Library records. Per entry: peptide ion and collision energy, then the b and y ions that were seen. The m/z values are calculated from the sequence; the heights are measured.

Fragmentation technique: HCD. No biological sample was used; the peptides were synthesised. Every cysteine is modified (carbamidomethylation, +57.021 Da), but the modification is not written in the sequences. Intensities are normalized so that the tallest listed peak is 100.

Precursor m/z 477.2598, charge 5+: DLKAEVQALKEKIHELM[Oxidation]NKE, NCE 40
148.060 = 46% (y1),
229.118 = 17% (b2),
276.155 = 35% (y2),
279.150 = 6% (b5 2+),
357.213 = 11% (b3),
390.198 = 18% (y3),
428.250 = 63% (b4),
458.713 = 15% (y7 2+),
509.945 = 8% (y12 3+),
533.624 = 13% (y13 3+),
537.234 = 15% (y4),
557.293 = 100% (b5),
576.310 = 5% (y14 3+),
579.303 = 7% (y9 2+),
609.333 = 5% (y15 3+),
613.343 = 3% (b11 2+),
643.824 = 12% (y10 2+),
650.318 = 14% (y5),
652.347 = 4% (y16 3+),
656.361 = 17% (b6),
707.872 = 15% (y11 2+),
764.414 = 4% (y12 2+),
779.360 = 11% (y6),
799.932 = 5% (y13 2+),
855.457 = 5% (b8),
863.961 = 3% (y14 2+),
916.419 = 10% (y7),
1029.503 = 4% (y8),
1157.598 = 2% (y9)

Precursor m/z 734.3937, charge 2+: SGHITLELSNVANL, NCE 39
132.102 = 8% (y1),
246.145 = 27% (y2),
282.120 = 95% (b3),
317.182 = 5% (y3),
369.693 = 7% (b7 2+),
395.204 = 50% (b4),
426.235 = 6% (b8 2+),
469.751 = 5% (b9 2+),
496.251 = 40% (b5),
526.772 = 2% (b10 2+),
576.306 = 6% (b11 2+),
609.336 = 35% (b6),
738.378 = 100% (b7),
851.462 = 33% (b8),
938.494 = 16% (b9),
1052.537 = 16% (b10),
1151.605 = 4% (b11),
1222.643 = 1% (b12)

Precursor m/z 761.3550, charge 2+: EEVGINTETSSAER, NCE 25
175.119 = 12% (y1),
259.092 = 56% (b2),
304.162 = 8% (y2),
358.161 = 15% (b3),
415.182 = 20% (b4),
462.231 = 9% (y4),
528.266 = 27% (b5),
549.263 = 22% (y5),
632.312 = 49% (y12 2+),
650.310 = 25% (y6),
696.834 = 19% (y13 2+),
779.353 = 20% (y7),
880.401 = 49% (y8),
994.444 = 100% (y9),
1147.511 = 9% (b11),
1164.549 = 80% (y11),
1263.618 = 12% (y12)

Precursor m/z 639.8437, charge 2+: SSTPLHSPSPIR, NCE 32
175.071 = 7% (b2),
175.119 = 16% (y1),
276.119 = 3% (b3),
288.203 = 1% (y2),
373.172 = 2% (b4),
385.256 = 5% (y3),
397.219 = 53% (y7 2+),
453.761 = 7% (y8 2+),
472.288 = 3% (y4),
486.256 = 3% (b5),
502.288 = 91% (y9 2+),
552.812 = 25% (y10 2+),
569.341 = 75% (y5),
596.328 = 6% (y11 2+),
623.315 = 11% (b6),
656.373 = 100% (y6),
710.347 = 10% (b7),
793.432 = 64% (y7),
894.432 = 2% (b9),
906.516 = 16% (y8),
1003.568 = 54% (y9),
1104.616 = 5% (y10),
1191.648 = 1% (y11)

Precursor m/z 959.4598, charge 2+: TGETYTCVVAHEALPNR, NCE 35
159.076 = 24% (b2),
175.119 = 21% (y1),
288.119 = 43% (b3),
289.162 = 3% (y2),
386.215 = 87% (y3),
389.167 = 25% (b4),
454.241 = 1% (y8 2+),
499.299 = 22% (y4),
503.775 = 3% (y9 2+),
552.230 = 9% (b5),
553.309 = 3% (y10 2+),
570.336 = 50% (y5),
633.325 = 6% (y11 2+),
653.278 = 5% (b6),
683.848 = 11% (y12 2+),
699.378 = 39% (y6),
765.380 = 7% (y13 2+),
813.308 = 3% (b7),
815.904 = 8% (y14 2+),
836.437 = 68% (y7),
880.425 = 8% (y15 2+),
907.474 = 100% (y8),
908.936 = 3% (y16 2+),
912.377 = 5% (b8),
1006.543 = 85% (y9),
1011.445 = 2% (b9),
1082.482 = 2% (b10),
1105.611 = 40% (y10),
1219.541 = 4% (b11),
1265.642 = 51% (y11),
1348.584 = 7% (b12),
1366.690 = 57% (y12),
1419.621 = 6% (b13),
1529.753 = 20% (y13),
1532.705 = 4% (b14),
1630.801 = 6% (y14)

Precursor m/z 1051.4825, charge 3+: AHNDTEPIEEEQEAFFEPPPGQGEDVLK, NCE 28
147.113 = 7% (y1),
209.103 = 4% (b2),
471.748 = 5% (y9 2+),
520.275 = 27% (y10 2+),
568.801 = 99% (y11 2+),
660.356 = 4% (y6),
668.263 = 18% (b6),
697.297 = 5% (b12 2+),
761.818 = 12% (b13 2+),
797.337 = 14% (b14 2+),
845.436 = 5% (y8),
878.400 = 11% (b8),
942.489 = 17% (y9),
1007.443 = 9% (b9),
1039.542 = 25% (y10),
1136.595 = 100% (y11),
1265.637 = 14% (y12),
1412.706 = 7% (y13),
1522.629 = 5% (b13)

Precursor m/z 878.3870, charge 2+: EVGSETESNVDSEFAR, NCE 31
175.119 = 22% (y1),
229.118 = 17% (b2),
246.156 = 16% (y2),
286.140 = 7% (b3),
373.172 = 6% (b4),
393.224 = 20% (y3),
522.267 = 11% (y4),
603.262 = 4% (b6),
609.299 = 46% (y5),
724.326 = 60% (y6),
823.394 = 31% (y7),
937.437 = 40% (y8),
1024.469 = 100% (y9),
1153.512 = 51% (y10),
1254.560 = 74% (y11),
1383.602 = 25% (y12),
1470.634 = 8% (y13),
1527.656 = 31% (y14)

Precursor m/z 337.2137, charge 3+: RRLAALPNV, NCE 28
118.086 = 12% (y1),
249.169 = 1% (b4 2+),
284.688 = 27% (b5 2+),
313.210 = 1% (b2),
341.230 = 100% (b6 2+),
389.756 = 9% (b7 2+),
446.777 = 27% (b8 2+),
497.331 = 1% (b4),
568.368 = 6% (b5),
681.452 = 3% (b6)

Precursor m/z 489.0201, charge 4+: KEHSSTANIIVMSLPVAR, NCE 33
173.116 = 1% (y3 2+),
175.119 = 57% (y1),
221.642 = 28% (y4 2+),
246.156 = 17% (y2),
258.145 = 2% (b2),
278.184 = 1% (y5 2+),
285.138 = 1% (b5 2+),
345.224 = 15% (y3),
361.193 = 3% (b10 3+),
371.180 = 5% (b7 2+),
395.204 = 2% (b3),
428.201 = 51% (b8 2+),
442.277 = 100% (y4),
484.743 = 57% (b9 2+),
541.285 = 17% (b10 2+),
555.361 = 6% (y5),
590.820 = 5% (b11 2+),
642.393 = 21% (y6),
656.340 = 1% (b12 2+),
692.903 = 3% (y13 2+),
741.353 = 3% (b7),
773.434 = 14% (y7),
855.396 = 19% (b8),
872.502 = 10% (y8),
968.480 = 13% (b9)

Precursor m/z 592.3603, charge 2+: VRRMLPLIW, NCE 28
205.097 = 100% (y1),
318.181 = 20% (y2),
433.773 = 32% (b7 2+),
490.315 = 92% (b8 2+),
528.318 = 17% (y4),
656.402 = 12% (b5)

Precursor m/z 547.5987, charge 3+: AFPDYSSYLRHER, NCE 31
175.119 = 14% (y1),
219.113 = 10% (b2),
441.220 = 2% (y3),
480.754 = 3% (y7 2+),
524.270 = 9% (y8 2+),
605.802 = 41% (y9 2+),
663.315 = 42% (y10 2+),
711.842 = 100% (y11 2+)